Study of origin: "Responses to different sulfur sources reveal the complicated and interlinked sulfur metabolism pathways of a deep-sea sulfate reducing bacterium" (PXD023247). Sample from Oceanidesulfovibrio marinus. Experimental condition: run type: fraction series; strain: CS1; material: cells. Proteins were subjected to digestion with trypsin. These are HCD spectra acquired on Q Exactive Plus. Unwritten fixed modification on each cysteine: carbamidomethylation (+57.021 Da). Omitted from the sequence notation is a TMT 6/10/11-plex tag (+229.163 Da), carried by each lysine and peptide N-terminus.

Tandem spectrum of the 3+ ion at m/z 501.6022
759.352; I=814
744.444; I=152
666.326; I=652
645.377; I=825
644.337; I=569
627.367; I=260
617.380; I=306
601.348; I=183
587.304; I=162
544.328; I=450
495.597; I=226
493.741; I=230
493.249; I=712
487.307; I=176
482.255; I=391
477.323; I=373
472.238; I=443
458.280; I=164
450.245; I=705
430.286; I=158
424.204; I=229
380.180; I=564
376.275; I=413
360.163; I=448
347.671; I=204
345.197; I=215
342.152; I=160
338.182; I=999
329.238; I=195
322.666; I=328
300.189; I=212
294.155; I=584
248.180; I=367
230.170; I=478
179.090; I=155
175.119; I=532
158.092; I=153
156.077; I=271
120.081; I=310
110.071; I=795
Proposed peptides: {"HDPNADFTK": "strong"}
Chemical formula: C61[13C]8H105N15[15N]2O20
Precursor mass error: -5.5 ppm
Backbone bonds with an ion: 3 of 8
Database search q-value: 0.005
Protein match: Uncharacterized protein (E8L03_02355, A0ABX6NE17)
Protein's organism: Oceanidesulfovibrio marinus
Observed mass: 1501.785 Da
Marked peaks: 110.071 -> imm. H; 120.081 -> imm. F; 230.170 -> intact tag; 376.275 -> y1; 477.323 -> y2; 482.255 -> b2; 495.597 -> p-H2O^3